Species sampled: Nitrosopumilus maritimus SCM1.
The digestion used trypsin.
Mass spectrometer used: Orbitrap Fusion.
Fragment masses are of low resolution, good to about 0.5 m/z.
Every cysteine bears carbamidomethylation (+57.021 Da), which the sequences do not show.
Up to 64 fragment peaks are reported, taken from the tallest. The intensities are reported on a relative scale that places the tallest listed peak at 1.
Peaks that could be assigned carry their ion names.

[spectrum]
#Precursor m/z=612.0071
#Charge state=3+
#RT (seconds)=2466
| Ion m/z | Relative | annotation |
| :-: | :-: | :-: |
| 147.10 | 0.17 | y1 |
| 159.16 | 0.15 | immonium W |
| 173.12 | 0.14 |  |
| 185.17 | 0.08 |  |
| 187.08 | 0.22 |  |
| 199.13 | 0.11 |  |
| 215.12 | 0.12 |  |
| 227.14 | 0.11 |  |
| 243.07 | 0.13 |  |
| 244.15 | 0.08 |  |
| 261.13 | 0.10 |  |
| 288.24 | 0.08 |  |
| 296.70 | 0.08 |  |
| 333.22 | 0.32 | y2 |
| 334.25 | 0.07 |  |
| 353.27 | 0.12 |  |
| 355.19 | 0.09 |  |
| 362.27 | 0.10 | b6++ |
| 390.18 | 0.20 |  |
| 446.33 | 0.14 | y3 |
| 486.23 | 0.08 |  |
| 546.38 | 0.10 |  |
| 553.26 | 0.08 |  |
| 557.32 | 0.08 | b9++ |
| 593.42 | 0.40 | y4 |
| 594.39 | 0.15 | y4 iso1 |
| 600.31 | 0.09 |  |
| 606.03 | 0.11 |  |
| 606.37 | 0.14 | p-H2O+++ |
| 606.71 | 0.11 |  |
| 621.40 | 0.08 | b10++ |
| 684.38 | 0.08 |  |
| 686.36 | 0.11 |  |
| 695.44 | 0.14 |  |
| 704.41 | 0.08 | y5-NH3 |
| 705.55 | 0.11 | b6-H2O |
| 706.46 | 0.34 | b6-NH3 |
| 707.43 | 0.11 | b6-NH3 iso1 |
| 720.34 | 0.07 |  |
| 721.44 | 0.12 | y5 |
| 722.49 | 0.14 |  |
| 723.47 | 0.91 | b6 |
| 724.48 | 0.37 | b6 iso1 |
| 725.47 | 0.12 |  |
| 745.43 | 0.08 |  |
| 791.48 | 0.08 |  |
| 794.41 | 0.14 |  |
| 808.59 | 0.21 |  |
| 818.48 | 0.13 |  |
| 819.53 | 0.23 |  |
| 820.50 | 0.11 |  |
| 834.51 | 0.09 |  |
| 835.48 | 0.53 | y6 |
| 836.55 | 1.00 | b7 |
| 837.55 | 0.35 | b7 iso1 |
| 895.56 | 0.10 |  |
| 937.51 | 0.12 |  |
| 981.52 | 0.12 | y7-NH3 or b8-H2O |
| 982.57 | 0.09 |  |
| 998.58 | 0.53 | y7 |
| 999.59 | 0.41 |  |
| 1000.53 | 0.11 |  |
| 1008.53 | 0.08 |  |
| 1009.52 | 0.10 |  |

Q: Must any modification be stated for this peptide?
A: No, there is none to report.

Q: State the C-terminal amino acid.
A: It is lysine (K).

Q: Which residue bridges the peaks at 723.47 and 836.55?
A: A gap of 113.08 fits leucine or isoleucine (L/I), residue mass 113.08.

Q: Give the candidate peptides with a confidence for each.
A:
1) QVRPELIYNQFIWK - 0.99

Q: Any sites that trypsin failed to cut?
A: No.

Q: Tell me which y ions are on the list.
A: y1, y2, y3, y4, y5, y6 and y7.